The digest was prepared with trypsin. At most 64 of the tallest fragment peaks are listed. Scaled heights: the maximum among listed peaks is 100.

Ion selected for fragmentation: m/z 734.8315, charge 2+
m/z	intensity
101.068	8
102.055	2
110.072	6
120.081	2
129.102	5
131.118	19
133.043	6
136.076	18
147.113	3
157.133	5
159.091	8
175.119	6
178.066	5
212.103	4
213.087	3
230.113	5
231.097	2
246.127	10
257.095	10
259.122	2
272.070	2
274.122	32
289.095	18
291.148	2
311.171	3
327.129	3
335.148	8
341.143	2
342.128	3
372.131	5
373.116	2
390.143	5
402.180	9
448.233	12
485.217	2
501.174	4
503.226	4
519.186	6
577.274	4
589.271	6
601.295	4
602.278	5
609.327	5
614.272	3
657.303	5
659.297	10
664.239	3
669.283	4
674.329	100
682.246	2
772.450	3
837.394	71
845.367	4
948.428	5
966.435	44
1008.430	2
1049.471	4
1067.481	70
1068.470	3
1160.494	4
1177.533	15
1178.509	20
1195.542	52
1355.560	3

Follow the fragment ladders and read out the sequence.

The precursor ion at m/z 734.8315 carries charge 2+, so its neutral mass is 1467.648 Da.

y series (read from the C-terminus; start 19.018, water plus a proton):
y1 175.119: +156.101 = R
y2 335.148: +160.029 = C(+57.02)
y3 448.233: +113.085 = L/I
y4 577.274: +129.041 = E
y5 674.329: +97.055 = P
y6 837.394: +163.065 = Y
y7 966.435: +129.041 = E
y8 1067.481: +101.046 = T
y9 1195.542: +128.061 = Q
y10 1355.560: +160.018 = C(+57.02)
Last y ion to MH+: 113.10 = L/I

The b ladder begins at 1.007 (a proton) and is read from the N-terminus:
b2 274.122: +273.115 = a gap (could be C(+57.02) + L/I, or S + W, in either order)
b3 402.180: +128.058 = Q
b4 503.226: +101.046 = T

Answer: the peptide is IC[Carbamidomethyl]QTEYPEIC[Carbamidomethyl]R, with calculated mass 1467.649 Da. The steps do not tell L from I, so the letters chosen there are not shown by the ladders.

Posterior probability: 99%
Fragment assignments:
m/z 175.119: y1 +R
m/z 335.148: y2 +C[Carbamidomethyl]
m/z 448.233: y3 +I
m/z 577.274: y4 +E
m/z 674.329: y5 +P
m/z 837.394: y6 +Y
m/z 966.435: y7 +E
m/z 1067.481: y8 +T
m/z 1195.542: y9 +Q
m/z 1355.560: y10 +C[Carbamidomethyl]
m/z 274.122: b2 +IC[Carbamidomethyl]
m/z 402.180: b3 +Q
m/z 503.226: b4 +T
m/z 657.303: y5-NH3
m/z 948.428: y7-H2O
m/z 1049.471: y8-H2O
m/z 1177.533: y9-H2O
m/z 1178.509: y9-NH3
m/z 589.271: y9-H2O++
m/z 669.283: y10-H2O++
m/z 485.217: b4-H2O
m/z 246.127: a2
m/z 212.103: int QT-H2O
m/z 213.087: int TE-H2O
m/z 230.113: int QT
m/z 231.097: int TE
m/z 289.095: int C[Carbamidomethyl]Q
m/z 372.131: int C[Carbamidomethyl]QT-H2O
m/z 390.143: int C[Carbamidomethyl]QT
m/z 519.186: int C[Carbamidomethyl]QTE
m/z 102.055: imm. E
m/z 133.043: imm. C(cam)
m/z 136.076: imm. Y